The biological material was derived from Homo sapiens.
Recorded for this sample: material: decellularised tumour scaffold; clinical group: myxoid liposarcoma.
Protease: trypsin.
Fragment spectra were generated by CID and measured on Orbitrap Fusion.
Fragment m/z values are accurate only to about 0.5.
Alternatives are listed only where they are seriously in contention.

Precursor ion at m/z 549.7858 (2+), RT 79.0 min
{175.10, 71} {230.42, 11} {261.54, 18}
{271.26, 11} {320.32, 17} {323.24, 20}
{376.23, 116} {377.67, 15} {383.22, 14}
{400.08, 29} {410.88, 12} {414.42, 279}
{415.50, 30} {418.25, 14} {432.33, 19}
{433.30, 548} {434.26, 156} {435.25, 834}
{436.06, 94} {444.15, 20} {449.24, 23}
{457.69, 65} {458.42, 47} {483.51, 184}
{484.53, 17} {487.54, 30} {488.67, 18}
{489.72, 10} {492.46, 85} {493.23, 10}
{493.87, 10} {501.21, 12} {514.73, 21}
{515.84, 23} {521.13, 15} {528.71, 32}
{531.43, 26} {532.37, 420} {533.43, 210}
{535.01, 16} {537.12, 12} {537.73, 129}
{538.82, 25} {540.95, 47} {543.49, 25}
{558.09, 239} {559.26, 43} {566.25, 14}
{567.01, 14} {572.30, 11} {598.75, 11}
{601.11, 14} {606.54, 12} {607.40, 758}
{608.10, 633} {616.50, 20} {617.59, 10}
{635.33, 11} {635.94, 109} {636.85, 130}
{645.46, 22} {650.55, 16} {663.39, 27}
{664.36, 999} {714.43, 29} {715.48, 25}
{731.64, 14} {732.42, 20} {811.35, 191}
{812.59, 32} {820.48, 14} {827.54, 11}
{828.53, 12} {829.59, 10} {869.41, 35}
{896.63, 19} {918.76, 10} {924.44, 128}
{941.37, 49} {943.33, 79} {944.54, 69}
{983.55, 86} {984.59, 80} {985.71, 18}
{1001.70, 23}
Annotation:
  664.36 b4
  435.25 y3
  811.35 b5
  924.44 b6
  436.06 y3 M+1
  175.10 y1
  540.95 p-H2O^2
  663.39 y5
  645.46 y5-H2O
Peptide: (tmt)-GC(mmts)LDFLR
Assignment confidence: probable, 90%
PTMs: a TMT 6/10/11-plex tag on the N-terminus and methylthio (MMTS) blocking on C2
Formula: C45[13C]4H80N11[15N]O12S2
Calculated monoisotopic mass: 1097.5565 Da
Intensity explained: 31%
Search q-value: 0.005
Protein: Threonine--tRNA ligase 1, cytoplasmic (TARS1, P26639)
Location: 478-484
Residues whose order the peaks leave open: G1-C2, L3-D4